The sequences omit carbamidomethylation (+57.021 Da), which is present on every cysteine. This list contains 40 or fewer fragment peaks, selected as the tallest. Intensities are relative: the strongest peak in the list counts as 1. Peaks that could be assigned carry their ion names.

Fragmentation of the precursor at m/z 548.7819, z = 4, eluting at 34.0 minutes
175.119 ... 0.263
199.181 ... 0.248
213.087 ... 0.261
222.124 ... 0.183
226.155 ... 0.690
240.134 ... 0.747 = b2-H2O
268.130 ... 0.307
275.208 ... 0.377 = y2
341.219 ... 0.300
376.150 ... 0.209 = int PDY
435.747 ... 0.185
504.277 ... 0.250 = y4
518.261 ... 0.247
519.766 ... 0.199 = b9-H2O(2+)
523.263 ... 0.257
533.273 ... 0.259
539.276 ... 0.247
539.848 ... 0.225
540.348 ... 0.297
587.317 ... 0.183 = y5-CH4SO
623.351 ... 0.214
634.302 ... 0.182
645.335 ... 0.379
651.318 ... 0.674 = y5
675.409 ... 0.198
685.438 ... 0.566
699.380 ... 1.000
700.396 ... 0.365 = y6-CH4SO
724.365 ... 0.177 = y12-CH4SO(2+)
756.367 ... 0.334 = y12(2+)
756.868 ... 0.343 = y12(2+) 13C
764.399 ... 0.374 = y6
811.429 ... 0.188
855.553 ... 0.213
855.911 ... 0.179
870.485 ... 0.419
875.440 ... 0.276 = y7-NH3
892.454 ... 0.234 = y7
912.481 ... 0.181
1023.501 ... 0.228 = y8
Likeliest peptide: EKPKPTPDYLMQLM[+15.9949]NDKK
Assignment confidence: 90%
Mass error: -1.5 ppm
Cleavages seen: 7 of 17
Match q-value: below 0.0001
Source protein: KH domain-containing RNA-binding protein QKI (QKI, Q96PU8)

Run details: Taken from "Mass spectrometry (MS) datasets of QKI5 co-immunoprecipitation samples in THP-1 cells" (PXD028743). The sample under study is from Homo sapiens. The sample: strain: THP-1; material: nuclear lysate; treatment: anti-QKI5 immunoprecipitation. The sample was digested using trypsin. MS instrument: Q Exactive | fragmentation: HCD.